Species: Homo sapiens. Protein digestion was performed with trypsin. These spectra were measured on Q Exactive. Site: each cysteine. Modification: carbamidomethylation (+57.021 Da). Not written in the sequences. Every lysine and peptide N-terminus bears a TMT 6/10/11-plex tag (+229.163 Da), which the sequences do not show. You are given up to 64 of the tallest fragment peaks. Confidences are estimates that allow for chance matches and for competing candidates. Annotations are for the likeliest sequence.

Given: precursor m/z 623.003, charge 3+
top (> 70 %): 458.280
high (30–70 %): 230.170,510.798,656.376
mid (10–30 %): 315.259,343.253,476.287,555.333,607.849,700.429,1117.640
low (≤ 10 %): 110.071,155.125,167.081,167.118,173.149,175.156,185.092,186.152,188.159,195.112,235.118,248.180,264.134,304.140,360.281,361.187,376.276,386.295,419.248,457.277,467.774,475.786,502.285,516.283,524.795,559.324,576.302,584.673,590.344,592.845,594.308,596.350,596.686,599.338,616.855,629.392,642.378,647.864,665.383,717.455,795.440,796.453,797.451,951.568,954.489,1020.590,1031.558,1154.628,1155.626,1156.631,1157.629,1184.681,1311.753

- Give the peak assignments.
  - y1 +K, 376.276
- y4 +ANR, 717.455
- y6 +PH, 951.568
- y6 2+, 476.287
- b1 +L, 343.253
- b2 +D, 458.280
- b3 +P, 555.333
- y3-NH3, 629.392
- y4-NH3, 700.429
- y5-NH3 2+, 419.248
- y6-NH3 2+, 467.774
- y7-H3PO4, 1020.590
- y7-H3PO4 2+, 510.798
- y8-H3PO4, 1117.640
- y8-H3PO4 2+, 559.324
- y9-H3PO4 2+, 607.849
- y10-H3PO4, 1311.753
- y10-H3PO4 2+, 656.376
- a1, 315.259
- prec-H3PO4 3+, 590.344
- int(PP-CO), 167.118
- int(PP), 195.112
- int(PH), 235.118
- int(PHANR), 576.302
- imm. H, 110.071
- cleaved tag, 230.170

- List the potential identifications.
  LDPPPS[+79.9663]PHANRK
Probability correct: 99%